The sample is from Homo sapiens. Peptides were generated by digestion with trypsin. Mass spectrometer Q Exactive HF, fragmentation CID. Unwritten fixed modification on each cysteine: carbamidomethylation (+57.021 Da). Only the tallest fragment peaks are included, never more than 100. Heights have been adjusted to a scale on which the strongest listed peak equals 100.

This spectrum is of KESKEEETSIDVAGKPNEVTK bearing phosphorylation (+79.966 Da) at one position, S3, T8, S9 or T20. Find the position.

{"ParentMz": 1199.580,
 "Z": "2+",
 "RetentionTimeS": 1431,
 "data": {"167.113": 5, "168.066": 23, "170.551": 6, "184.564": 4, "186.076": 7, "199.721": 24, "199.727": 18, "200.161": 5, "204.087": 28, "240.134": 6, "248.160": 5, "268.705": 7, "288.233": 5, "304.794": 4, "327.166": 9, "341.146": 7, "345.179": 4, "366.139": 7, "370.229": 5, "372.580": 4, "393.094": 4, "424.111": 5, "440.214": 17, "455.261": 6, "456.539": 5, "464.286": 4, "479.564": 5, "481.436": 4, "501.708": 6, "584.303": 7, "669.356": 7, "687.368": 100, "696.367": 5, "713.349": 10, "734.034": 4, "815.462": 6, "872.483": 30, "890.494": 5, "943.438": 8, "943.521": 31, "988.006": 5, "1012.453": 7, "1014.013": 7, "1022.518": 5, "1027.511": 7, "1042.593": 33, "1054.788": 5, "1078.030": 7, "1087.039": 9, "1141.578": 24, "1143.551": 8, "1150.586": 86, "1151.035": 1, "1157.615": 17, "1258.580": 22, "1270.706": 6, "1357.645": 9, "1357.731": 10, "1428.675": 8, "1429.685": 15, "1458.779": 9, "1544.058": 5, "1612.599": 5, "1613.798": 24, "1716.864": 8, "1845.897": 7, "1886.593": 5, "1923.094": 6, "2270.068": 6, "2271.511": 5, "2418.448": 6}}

The modification is placed on S3, which gives KES(+79.97)KEEETSIDVAGKPNEVTK. Fits S3, not T8: y14 at 1458.779, y16 at 1716.864 and y17 at 1845.897. Putting the modification on S3 matches y13 at 1357.731, y14 at 1458.779 and y16 at 1716.864; putting it on S9 does not. There is a fit between y6 at 687.368, y9 at 943.521 and y10 at 1042.593 and S3, and none between y6 at 687.368, y9 at 943.521 and y10 at 1042.593 and T20.

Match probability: 99%
Peak annotations: y6 (687.368); p-H3PO4^2 (1150.586); y10 (1042.593); y9 (943.521); y8 (872.483); b15-H3PO4 (1613.798); b11-H3PO4 (1258.580); y11 (1157.615); internal PNEV (440.214); b6-H3PO4 (713.349); y13 (1357.731); b12-H3PO4 (1357.645); y14 (1458.779); b3-H3PO4 (327.166); y16 (1716.864); b8-H3PO4 (943.438); b13-H3PO4 (1428.675); b10-H3PO4 (1143.551); y6-H2O (669.356); y17 (1845.897); internal PNE (341.146); b5-H3PO4 (584.303); b2-H2O (240.134); b4-H3PO4 (455.261); y12 (1270.706); y7 (815.462); y2 (248.160)